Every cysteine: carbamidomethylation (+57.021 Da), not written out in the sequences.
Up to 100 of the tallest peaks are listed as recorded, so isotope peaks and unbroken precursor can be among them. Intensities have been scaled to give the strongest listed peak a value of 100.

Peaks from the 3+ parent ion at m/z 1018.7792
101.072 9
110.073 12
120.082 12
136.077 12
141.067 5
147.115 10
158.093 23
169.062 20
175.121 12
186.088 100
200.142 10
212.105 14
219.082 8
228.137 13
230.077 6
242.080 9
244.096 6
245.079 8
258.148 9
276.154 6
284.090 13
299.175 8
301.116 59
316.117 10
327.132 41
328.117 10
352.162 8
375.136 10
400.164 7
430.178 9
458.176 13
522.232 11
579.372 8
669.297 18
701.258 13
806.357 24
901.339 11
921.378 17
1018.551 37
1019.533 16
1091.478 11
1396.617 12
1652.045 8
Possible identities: {"NADMPNDMQDEAVQVAAYAVDHFDMEK": "fairly confident, 90%"}
Elemental formula: C128H192N34O47S3
Theoretical neutral mass: 3053.2841 Da
Precursor mass error: +10.4 ppm
Order not fixed by the main ion series: N1-A2, M4-V15, A16-Y18, A19-V20, D24-M25
Peak labels: immonium Q = 101.072, immonium H = 110.073, immonium F = 120.082, immonium Y = 136.077, y1 = 147.115, a2 = 158.093, b2-NH3 = 169.062, b2 = 186.088, int(VQ-CO) = 200.142, int(PN) = 212.105, int(VQ) = 228.137, int(ND) = 230.077, int(QD) = 244.096, int(DE) = 245.079, y2-H2O = 258.148, y2 = 276.154, b3-NH3 = 284.090, int(AVQ) = 299.175, b3 = 301.116, int(DEA) = 316.117, int(PND) = 327.132, int(VDH) = 352.162, int(DMQ) = 375.136, int(DHF) = 400.164, int(DMPN) = 458.176, y4 = 522.232, y5 = 669.297, int(PNDMQD) = 701.258, y6 = 806.357, y7 = 921.378, y9 = 1091.478, y12 = 1396.617

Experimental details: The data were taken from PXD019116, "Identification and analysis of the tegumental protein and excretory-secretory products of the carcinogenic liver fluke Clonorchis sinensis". The study covers Rattus norvegicus and Clonorchis sinensis. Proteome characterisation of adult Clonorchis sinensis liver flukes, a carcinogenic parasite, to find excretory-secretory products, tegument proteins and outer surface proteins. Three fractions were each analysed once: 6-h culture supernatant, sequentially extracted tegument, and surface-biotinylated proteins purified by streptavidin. Sample conditions: time: adult stage. The proteins underwent trypsin digestion. Instrument for these spectra: LTQ Orbitrap Elite.